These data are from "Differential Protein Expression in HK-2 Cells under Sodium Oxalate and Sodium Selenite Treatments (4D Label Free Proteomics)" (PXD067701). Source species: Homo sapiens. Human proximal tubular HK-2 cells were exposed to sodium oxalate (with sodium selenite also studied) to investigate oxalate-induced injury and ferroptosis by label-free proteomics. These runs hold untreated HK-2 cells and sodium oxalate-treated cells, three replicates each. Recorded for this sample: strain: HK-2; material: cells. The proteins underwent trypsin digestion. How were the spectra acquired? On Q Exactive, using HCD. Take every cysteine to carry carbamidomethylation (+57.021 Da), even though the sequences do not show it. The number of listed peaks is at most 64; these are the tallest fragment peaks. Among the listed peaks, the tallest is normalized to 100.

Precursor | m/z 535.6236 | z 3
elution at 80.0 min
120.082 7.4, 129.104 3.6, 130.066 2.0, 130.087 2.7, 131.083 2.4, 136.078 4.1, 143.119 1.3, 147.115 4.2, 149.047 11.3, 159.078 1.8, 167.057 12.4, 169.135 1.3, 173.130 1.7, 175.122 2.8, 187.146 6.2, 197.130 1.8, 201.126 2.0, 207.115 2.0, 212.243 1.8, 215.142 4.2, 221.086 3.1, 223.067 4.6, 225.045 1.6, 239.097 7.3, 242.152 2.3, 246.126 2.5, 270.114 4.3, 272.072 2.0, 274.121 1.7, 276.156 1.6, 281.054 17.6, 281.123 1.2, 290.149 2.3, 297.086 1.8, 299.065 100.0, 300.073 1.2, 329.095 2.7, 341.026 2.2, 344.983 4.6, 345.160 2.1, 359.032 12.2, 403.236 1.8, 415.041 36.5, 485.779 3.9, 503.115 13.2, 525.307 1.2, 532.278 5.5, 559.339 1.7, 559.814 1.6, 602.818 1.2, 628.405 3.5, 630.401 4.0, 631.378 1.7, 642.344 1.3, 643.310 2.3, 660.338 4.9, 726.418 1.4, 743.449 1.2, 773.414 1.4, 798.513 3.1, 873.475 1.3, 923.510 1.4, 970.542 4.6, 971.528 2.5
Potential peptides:
  ASELSFPFHESILK, 80%
Measured neutral mass: 1603.849 Da
Explained peaks:
120.082 7.4 immonium F, 129.104 3.6 y1-H2O, 130.066 2.0 unassigned, 130.087 2.7 y1-NH3, 131.083 2.4 a2, 136.078 4.1 unassigned, 143.119 1.3 unassigned, 147.115 4.2 y1, 149.047 11.3 unassigned, 159.078 1.8 b2, 167.057 12.4 unassigned, 169.135 1.3 unassigned, 173.130 1.7 unassigned, 175.122 2.8 unassigned, 187.146 6.2 y3++, 197.130 1.8 unassigned, 201.126 2.0 unassigned, 207.115 2.0 unassigned, 212.243 1.8 unassigned, 215.142 4.2 unassigned, 221.086 3.1 unassigned, 223.067 4.6 unassigned, 225.045 1.6 unassigned, 239.097 7.3 unassigned, 242.152 2.3 unassigned, 246.126 2.5 unassigned, 270.114 4.3 b3-H2O, 272.072 2.0 unassigned, 274.121 1.7 unassigned, 276.156 1.6 unassigned, 281.054 17.6 unassigned, 281.123 1.2 unassigned, 290.149 2.3 unassigned, 297.086 1.8 unassigned, 299.065 100.0 unassigned, 300.073 1.2 unassigned, 329.095 2.7 unassigned, 341.026 2.2 unassigned, 344.983 4.6 unassigned, 345.160 2.1 unassigned, 359.032 12.2 unassigned, 403.236 1.8 unassigned, 415.041 36.5 unassigned, 485.779 3.9 y8++, 503.115 13.2 unassigned, 525.307 1.2 unassigned, 532.278 5.5 unassigned, 559.339 1.7 unassigned, 559.814 1.6 unassigned, 602.818 1.2 y10++, 628.405 3.5 unassigned, 630.401 4.0 unassigned, 631.378 1.7 unassigned, 642.344 1.3 unassigned, 643.310 2.3 unassigned, 660.338 4.9 unassigned, 726.418 1.4 y6, 743.449 1.2 unassigned, 773.414 1.4 unassigned, 798.513 3.1 unassigned, 873.475 1.3 y7, 923.510 1.4 unassigned, 970.542 4.6 y8, 971.528 2.5 unassigned